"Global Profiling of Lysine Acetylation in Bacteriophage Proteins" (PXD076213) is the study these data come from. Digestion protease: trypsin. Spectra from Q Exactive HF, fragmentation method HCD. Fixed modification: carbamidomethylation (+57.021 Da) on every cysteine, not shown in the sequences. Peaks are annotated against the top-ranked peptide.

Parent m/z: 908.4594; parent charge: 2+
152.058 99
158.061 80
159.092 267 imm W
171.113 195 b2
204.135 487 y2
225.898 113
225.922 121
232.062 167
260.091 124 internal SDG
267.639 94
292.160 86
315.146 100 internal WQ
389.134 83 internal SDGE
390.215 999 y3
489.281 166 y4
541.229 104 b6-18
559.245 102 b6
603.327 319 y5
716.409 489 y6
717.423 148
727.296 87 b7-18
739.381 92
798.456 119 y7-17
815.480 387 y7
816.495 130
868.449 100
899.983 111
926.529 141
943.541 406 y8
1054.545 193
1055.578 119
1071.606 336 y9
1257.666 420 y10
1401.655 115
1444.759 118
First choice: GLSDGEWQQVLNVWGK
Certainty: 0.99
Mods: none; Chemical formula: C82H122N22O25; Calculated mass: 1814.8951 Da; Precursor mass error: +5.0 ppm; Backbone bonds with an ion: 10 of 15